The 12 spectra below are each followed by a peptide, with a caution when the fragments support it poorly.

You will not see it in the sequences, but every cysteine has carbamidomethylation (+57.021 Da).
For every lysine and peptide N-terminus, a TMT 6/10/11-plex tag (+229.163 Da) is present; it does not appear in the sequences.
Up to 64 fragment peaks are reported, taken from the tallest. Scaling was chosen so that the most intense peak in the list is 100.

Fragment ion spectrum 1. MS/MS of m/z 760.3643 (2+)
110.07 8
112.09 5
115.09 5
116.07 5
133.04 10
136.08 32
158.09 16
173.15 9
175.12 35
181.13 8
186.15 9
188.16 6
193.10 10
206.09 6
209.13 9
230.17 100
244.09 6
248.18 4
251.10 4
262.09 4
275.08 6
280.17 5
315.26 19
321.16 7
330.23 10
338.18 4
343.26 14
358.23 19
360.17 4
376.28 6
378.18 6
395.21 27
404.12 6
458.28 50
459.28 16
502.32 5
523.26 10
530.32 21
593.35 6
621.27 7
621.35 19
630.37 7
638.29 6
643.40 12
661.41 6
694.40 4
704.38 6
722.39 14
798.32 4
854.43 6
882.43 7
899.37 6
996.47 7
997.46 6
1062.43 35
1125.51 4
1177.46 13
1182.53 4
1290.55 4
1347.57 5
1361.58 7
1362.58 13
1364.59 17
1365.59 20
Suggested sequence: IN[Deamidated]YTCN[Deamidated]QGYR
Conf.: likely, 65%
Other contenders: IN[Deamidated]YTCNQ[Deamidated]GYR [unlikely, 20%]
Positional isomers that this scan does not fully resolve.
Peak labels, taking the likeliest candidate: intact tag at 230.17, b2 at 458.28, y1 at 175.12, y8 at 1062.43, immonium Y at 136.08, y3 at 395.21, b3 at 621.35, a1 at 315.26, b2 isotope at 459.28, y1-NH3 at 158.09, b4 at 722.39, b1 at 343.26, y9 at 1177.46, y4 at 523.26, immonium C(cam) at 133.04, y2-NH3 at 321.16, b5 at 882.43, y5-NH3 at 621.27, a5 at 854.43, int N[Deamidated]Q at 244.09, y7 at 899.37, a3 at 593.35, y5 at 638.29, b4-H2O at 704.38, int CN[Deamidated]Q at 404.12, b6 at 997.46, y3-NH3 at 378.18, immonium R-NH3 at 112.09, y6 at 798.32, b8 at 1182.53, a4 at 694.40, y2 at 338.18, b7 at 1125.51, int TC at 262.09

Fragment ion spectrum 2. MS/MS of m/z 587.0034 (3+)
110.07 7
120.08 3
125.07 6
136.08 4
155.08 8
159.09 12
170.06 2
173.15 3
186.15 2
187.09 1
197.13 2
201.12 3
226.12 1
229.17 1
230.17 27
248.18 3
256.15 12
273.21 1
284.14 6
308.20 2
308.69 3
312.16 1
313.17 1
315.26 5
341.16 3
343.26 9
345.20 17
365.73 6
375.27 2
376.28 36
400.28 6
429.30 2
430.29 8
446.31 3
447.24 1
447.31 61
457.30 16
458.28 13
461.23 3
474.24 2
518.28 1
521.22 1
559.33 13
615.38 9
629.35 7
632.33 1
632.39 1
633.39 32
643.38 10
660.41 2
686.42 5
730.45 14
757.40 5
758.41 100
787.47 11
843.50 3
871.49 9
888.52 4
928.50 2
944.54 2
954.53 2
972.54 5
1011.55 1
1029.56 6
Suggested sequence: LGGWN[Deamidated]ITGPWAK
Conf.: confident, 99%
Theoretical neutral mass: 1757.9870 Da
Explained intensity: 78%
Bond coverage: 11 of 11
Peak labels: b5 at 758.41, y2 at 447.31, y1 at 376.28, y3 at 633.39, intact tag at 230.17, b3 at 457.30, y4 at 730.45, immonium W at 159.09, int PW-CO at 256.15, y5 at 787.47, b4 at 643.38, b1 at 343.26, y3-H2O at 615.38, b6 at 871.49, y2-NH3 at 430.29, int GP at 155.08, y4^2 at 365.73, int PW at 284.14, b8 at 1029.56, b2 at 400.28, a1 at 315.26, b7 at 972.54, y6 at 888.52, y3-NH3^2 at 308.69, a6 at 843.50, int GPW at 341.16, a7 at 944.54, b7-H2O at 954.53, a3 at 429.30, b8-H2O at 1011.55

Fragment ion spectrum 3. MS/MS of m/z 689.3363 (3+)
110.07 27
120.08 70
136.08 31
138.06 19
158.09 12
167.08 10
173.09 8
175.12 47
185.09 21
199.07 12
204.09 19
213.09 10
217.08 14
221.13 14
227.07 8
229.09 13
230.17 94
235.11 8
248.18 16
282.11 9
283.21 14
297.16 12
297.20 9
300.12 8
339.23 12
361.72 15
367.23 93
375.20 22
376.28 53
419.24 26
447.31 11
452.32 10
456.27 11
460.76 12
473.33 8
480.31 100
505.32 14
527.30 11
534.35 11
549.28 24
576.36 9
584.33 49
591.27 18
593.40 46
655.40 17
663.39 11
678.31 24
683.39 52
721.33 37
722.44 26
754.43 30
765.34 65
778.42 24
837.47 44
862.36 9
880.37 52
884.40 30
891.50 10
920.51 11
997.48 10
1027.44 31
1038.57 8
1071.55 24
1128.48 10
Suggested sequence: HLLEN[Deamidated]TTFN[Deamidated]SSSEAER
Conf.: confident, 99%
Theoretical neutral mass: 2064.9803 Da
Explained intensity: 58%
Bond coverage: 13 of 15
Peak labels: b2 at 480.31, intact tag at 230.17, b1 at 367.23, immonium F at 120.08, y7 at 765.34, y8 at 880.37, y1 at 175.12, b3 at 593.40, b5 at 837.47, y9 at 1027.44, immonium H at 110.07, b5^2 at 419.24, b4 at 722.44, y6 at 678.31, y3 at 375.20, y5 at 591.27, b4^2 at 361.72, int N[Deamidated]T at 217.08, int N[Deamidated]T-H2O at 199.07, b6-H2O^2 at 460.76, a1 at 339.23, y1-NH3 at 158.09, b6-H2O at 920.51, a2 at 452.32, y10 at 1128.48, y8-H2O at 862.36, b3^2 at 297.20

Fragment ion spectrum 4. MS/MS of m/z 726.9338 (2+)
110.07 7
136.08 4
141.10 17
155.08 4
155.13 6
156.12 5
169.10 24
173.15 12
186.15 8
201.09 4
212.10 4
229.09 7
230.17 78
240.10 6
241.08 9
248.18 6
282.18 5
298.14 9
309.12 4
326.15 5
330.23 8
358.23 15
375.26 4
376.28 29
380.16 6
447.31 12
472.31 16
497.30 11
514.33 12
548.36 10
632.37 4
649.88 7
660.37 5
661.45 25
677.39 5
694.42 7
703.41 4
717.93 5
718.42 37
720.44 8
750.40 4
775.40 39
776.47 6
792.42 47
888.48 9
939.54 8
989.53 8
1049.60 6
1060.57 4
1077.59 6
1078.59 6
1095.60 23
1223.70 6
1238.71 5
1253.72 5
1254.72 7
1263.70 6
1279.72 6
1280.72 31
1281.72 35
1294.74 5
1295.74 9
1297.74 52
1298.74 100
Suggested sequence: QRYN[Deamidated]LTAK
Conf.: confident, 99%
Theoretical neutral mass: 1451.8502 Da
Explained intensity: 45%
Bond coverage: 7 of 7
Peak labels: intact tag at 230.17, b4 at 792.42, b4-NH3 at 775.40, precursor-NH3^2 at 718.42, y1 at 376.28, y4 at 661.45, b1 at 358.23, y2 at 447.31, b2 at 514.33, b2-NH3 at 497.30, y3 at 548.36, b5-NH3 at 888.48, a1 at 330.23, b6-NH3 at 989.53, y6 at 939.54, b7 isotope at 1078.59, y5 at 776.47, a7 at 1049.60, b7 at 1077.59, b3 at 677.39, precursor-H2O^2 at 717.93, b3-NH3 at 660.37, immonium Y at 136.08, b7-NH3 at 1060.57

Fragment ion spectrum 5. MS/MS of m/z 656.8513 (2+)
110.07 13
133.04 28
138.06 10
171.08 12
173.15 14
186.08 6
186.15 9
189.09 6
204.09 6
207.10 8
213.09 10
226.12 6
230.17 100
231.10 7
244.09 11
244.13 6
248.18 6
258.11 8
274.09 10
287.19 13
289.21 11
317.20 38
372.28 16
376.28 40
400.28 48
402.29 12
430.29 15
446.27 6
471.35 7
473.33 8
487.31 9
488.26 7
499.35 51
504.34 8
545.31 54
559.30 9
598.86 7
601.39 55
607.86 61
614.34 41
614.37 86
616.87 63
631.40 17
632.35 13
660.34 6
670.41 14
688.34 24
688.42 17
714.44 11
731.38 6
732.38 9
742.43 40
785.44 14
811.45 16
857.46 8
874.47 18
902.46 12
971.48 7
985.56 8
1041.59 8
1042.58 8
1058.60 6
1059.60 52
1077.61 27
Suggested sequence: SLN[Deamidated]S[Phospho]PQK
Conf.: confident, 99%
Theoretical neutral mass: 1311.6841 Da
Explained intensity: 37%
Bond coverage: 6 of 6
Peak labels: intact tag at 230.17, precursor-H3PO4^2 at 607.86, y3 at 601.39, b3 at 545.31, b4-H3PO4 at 614.34, y1 at 376.28, b1 at 317.20, b2 at 430.29, y5-H3PO4 at 785.44, y4-H3PO4 at 670.41, a2 at 402.29, a1 at 289.21, y2-NH3 at 487.31, y2 at 504.34

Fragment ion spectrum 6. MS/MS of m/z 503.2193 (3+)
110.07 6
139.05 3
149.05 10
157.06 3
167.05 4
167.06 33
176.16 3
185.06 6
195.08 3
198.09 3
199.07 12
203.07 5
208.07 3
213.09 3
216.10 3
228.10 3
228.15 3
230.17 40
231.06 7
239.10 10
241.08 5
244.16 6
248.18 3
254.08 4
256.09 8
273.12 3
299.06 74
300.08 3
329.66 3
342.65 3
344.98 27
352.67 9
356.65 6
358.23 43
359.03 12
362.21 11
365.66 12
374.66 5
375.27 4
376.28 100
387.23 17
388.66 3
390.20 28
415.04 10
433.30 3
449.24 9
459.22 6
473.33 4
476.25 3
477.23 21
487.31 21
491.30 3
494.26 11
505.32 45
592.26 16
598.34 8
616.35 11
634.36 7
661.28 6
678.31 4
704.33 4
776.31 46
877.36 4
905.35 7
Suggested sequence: CSDS[Phospho]DEEK
Conf.: confident, 99%
Theoretical neutral mass: 1506.6315 Da
Explained intensity: 49%
Bond coverage: 6 of 7
Peak labels: y1 at 376.28, b5-H3PO4 at 776.31, y2 at 505.32, intact tag at 230.17, b1 at 390.20, b2 at 477.23, y2-H2O at 487.31, b3 at 592.26, a1 at 362.21, y3-H2O at 616.35, a2 at 449.24, y3 at 634.36, b6-H3PO4 at 905.35, y2-H2O^2 at 244.16, int SD-H2O at 185.06, b2-H2O at 459.22, b4-H3PO4 at 661.28, int SD at 203.07

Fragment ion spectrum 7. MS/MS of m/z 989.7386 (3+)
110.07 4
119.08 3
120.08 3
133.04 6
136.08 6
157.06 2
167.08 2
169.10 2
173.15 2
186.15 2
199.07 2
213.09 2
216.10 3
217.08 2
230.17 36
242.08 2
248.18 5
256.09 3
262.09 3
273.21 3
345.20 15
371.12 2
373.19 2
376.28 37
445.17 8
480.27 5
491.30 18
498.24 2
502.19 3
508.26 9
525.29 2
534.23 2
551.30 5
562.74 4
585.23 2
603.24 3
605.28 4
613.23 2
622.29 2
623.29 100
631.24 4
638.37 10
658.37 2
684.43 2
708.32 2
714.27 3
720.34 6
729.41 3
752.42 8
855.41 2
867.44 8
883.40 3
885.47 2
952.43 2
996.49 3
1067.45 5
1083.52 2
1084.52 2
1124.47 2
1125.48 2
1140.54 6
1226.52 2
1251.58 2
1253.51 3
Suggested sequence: DYDPYS[Phospho]DGETCSQGSEDNFDK
Conf.: confident, 98%
Theoretical neutral mass: 2966.1843 Da
Explained intensity: 77%
Bond coverage: 13 of 20
Peak labels: b3 at 623.29, y1 at 376.28, intact tag at 230.17, y2 at 491.30, b1 at 345.20, y3 at 638.37, b2 at 508.26, y4 at 752.42, y5 at 867.44, y8 at 1140.54, immonium Y at 136.08, b4 at 720.34, immonium C(cam) at 133.04, b7-H3PO4 at 1067.45, a2 at 480.27, b3-H2O at 605.28, b5 at 883.40, int TC at 262.09, y6 at 996.49, int SQ at 216.10, b9-H3PO4 at 1253.51, immonium F at 120.08, y7 isotope at 1084.52, a5 at 855.41, b6-H3PO4 at 952.43, y7 at 1083.52, int SE-H2O at 199.07, int SE at 217.08, y9-NH3 at 1251.58, int DP at 213.09

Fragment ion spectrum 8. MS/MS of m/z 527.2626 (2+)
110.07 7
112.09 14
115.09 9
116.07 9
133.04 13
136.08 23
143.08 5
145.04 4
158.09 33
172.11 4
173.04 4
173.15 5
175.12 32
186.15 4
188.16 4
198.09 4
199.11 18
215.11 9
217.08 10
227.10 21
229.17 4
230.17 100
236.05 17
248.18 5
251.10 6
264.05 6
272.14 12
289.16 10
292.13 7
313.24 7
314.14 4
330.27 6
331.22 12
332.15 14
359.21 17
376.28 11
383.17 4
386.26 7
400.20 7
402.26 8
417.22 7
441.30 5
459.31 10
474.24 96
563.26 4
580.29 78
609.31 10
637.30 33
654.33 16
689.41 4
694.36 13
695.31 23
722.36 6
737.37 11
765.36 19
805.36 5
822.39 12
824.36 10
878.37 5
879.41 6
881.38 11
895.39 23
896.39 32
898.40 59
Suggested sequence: Q[Deamidated]N[Deamidated]GPHGGR
Conf.: probable, 90%
Theoretical neutral mass: 1052.5202 Da
Explained intensity: 50%
Bond coverage: 5 of 7
Peak labels: intact tag at 230.17, b2 at 474.24, y6 at 580.29, y1-NH3 at 158.09, y1 at 175.12, y7 at 695.31, b5 at 765.36, b1 at 359.21, immonium R-NH3 at 112.09, y3-NH3 at 272.14, a1 at 331.22, b6 at 822.39, a5 at 737.37, y3 at 289.16, y2-NH3 at 215.11, immonium H at 110.07, b7 at 879.41, b6-NH3 at 805.36, y6-NH3 at 563.26

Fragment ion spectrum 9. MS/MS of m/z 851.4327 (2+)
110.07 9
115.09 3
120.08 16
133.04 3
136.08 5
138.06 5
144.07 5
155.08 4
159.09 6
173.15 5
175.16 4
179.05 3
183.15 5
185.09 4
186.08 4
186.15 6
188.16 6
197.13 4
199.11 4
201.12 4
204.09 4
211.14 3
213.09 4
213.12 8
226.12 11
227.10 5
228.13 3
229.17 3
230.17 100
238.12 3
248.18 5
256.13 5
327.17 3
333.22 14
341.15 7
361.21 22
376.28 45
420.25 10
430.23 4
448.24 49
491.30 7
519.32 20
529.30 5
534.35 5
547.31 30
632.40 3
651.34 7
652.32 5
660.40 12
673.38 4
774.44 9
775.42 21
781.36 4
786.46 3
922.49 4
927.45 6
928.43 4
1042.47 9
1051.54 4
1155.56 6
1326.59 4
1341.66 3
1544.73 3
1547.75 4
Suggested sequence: MSVIN[Deamidated]FECN[Deamidated]K
Conf.: confident, 99%
Theoretical neutral mass: 1700.8519 Da
Explained intensity: 68%
Bond coverage: 9 of 9
Peak labels: intact tag at 230.17, b2 at 448.24, y1 at 376.28, b3 at 547.31, b1 at 361.21, b5 at 775.42, a3 at 519.32, immonium F at 120.08, a1 at 333.22, b4 at 660.40, a2 at 420.25, y6 at 1042.47, y2 at 491.30, y3 at 651.34, y7 at 1155.56, y5 at 927.45, b3-H2O at 529.30, y5 isotope at 928.43, b2-H2O at 430.23, b9 at 1326.59, b7 at 1051.54, b6 at 922.49, a4 at 632.40, y9 at 1341.66, immonium C(cam) at 133.04

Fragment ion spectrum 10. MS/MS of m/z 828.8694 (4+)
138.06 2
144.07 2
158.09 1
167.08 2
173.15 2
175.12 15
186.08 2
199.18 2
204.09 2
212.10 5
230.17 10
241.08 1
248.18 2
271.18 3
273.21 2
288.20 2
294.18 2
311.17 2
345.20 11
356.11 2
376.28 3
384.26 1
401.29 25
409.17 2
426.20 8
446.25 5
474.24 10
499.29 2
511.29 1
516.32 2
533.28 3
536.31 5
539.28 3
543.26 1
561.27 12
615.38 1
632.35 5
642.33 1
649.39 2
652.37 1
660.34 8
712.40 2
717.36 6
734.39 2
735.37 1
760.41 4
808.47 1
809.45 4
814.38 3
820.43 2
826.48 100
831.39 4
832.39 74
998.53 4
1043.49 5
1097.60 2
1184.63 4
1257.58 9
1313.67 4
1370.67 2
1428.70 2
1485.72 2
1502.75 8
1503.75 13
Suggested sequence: none found

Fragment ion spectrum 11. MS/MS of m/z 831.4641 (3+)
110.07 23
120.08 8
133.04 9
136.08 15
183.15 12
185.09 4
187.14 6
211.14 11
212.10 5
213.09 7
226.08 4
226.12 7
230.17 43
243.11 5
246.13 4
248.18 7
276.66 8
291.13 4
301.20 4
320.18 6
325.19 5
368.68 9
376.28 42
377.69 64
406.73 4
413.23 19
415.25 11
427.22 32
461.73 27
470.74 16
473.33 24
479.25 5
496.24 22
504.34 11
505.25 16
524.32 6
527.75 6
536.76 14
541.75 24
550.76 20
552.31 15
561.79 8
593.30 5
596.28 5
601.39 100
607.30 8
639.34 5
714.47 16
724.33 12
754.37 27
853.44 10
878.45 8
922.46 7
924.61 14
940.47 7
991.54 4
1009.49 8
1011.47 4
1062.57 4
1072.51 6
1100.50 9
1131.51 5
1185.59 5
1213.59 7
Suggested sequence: GGAHSN[Deamidated]VSCIIQNPLLPQK
Conf.: confident, 99%
Theoretical neutral mass: 2491.3623 Da
Explained intensity: 73%
Bond coverage: 13 of 18
Peak labels: y3 at 601.39, b6^2 at 377.69, intact tag at 230.17, y1 at 376.28, b7^2 at 427.22, b8-H2O^2 at 461.73, b6 at 754.37, b9-H2O^2 at 541.75, immonium H at 110.07, b9^2 at 550.76, b8^2 at 470.74, y4 at 714.47, b4 at 552.31, y6 at 924.61, int PL-CO at 183.15, b3 at 415.25, int PL at 211.14, y2 at 504.34, b7 at 853.44, b6-H2O^2 at 368.68, b9 at 1100.50, immonium C(cam) at 133.04, b4^2 at 276.66, b10^2 at 607.30, b8-H2O at 922.46, int PQ at 226.12, b10 at 1213.59, b8 at 940.47, a9 at 1072.51, b5^2 at 320.18, a4 at 524.32, b5 at 639.34, int NPL at 325.19, int QN at 243.11, int NP at 212.10, a10 at 1185.59, y3^2 at 301.20

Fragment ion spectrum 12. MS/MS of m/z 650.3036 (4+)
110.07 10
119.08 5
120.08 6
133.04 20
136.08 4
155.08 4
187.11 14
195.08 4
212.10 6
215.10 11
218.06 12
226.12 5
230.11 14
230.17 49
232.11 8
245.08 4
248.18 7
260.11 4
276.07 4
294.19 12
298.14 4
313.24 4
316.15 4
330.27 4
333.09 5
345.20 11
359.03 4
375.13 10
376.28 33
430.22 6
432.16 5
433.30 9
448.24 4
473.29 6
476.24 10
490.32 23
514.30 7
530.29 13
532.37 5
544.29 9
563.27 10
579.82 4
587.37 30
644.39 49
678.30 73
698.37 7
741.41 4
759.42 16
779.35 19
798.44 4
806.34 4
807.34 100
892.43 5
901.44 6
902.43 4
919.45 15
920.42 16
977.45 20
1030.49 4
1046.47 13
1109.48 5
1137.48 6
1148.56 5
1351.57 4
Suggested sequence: DMSDELGCVN[Deamidated]VTQCDGPNK
Conf.: probable, 90%
Theoretical neutral mass: 2597.1813 Da
Explained intensity: 83%
Bond coverage: 16 of 18
Peak labels: b5 at 807.34, b4 at 678.30, y4 at 644.39, intact tag at 230.17, y1 at 376.28, y3 at 587.37, y2 at 490.32, b7 at 977.45, immonium C(cam) at 133.04, a5 at 779.35, y5 at 759.42, b6 at 920.42, y6 at 919.45, int TQ at 230.11, int VN[Deamidated]-CO at 187.11, int GC at 218.06, y3^2 at 294.19, b1 at 345.20, int VN[Deamidated] at 215.10, int CVN[Deamidated] at 375.13, b3 at 563.27, b2 at 476.24, int CV-CO at 232.11, y2-NH3 at 473.29, int PN at 212.10, b8 at 1137.48, y6-H2O at 901.44, a6 at 892.43, y8 at 1148.56, int GCVN[Deamidated] at 432.16, a8 at 1109.48, int CDG at 333.09, int N[Deamidated]VT-H2O at 298.14, y7-NH3 at 1030.49, int CV at 260.11, b10 at 1351.57, int DE at 245.08, int GP at 155.08, y5-H2O at 741.41, int N[Deamidated]VT at 316.15, y6-H2O isotope at 902.43, int CD at 276.07, a2 at 448.24

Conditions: This sample is of Mus musculus origin. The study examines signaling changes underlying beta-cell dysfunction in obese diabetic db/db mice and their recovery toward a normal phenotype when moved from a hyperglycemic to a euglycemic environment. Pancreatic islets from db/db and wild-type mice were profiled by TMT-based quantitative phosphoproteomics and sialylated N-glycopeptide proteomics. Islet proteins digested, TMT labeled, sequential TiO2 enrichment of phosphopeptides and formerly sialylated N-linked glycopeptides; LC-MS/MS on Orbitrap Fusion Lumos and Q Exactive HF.